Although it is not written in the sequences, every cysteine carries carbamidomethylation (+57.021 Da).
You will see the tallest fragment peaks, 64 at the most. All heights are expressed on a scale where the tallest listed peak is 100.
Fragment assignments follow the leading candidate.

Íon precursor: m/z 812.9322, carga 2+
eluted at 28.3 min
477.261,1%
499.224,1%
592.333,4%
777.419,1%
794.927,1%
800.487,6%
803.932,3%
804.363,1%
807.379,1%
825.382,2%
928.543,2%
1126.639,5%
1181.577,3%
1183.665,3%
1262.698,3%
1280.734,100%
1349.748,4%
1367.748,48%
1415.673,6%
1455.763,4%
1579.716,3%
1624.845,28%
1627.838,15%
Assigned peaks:
  477.261 y5
  800.487 y8
  928.543 y9
  1126.639 y11
  1183.665 y12
  592.333 y12^2
  1280.734 y13
  1367.748 y14
  777.419 y15^2
  499.224 b5
  825.382 b8
  1262.698 y13-18
  1349.748 y14-18
  807.379 b8-18
  803.932 precursor-18^2
Putative peptide: AWSPGPTQPLIATGTK
Chance of being right: 99%
Modifications: none; Elemental formula: C74H117N19O22; Monoisotopic mass: 1623.8621 Da; Intensity explained: 75%; Backbone bonds with an ion: 8 of 15; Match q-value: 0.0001; Protein match: Protein transport protein SEC31 (PDIGIT_LOCUS12318, A0A9W4XVD1); Taxon: Periconia digitata; Termini: one end was not made by the enzyme

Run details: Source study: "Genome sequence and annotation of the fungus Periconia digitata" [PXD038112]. organism=Periconia digitata. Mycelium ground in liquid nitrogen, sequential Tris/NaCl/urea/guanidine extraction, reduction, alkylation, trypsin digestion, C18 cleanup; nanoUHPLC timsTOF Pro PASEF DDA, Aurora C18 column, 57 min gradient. The sample: strain: Y3 (CNCM I-4278); material: mycelium. Proteins were proteolysed with trypsin. Spectra from timsTOF Pro.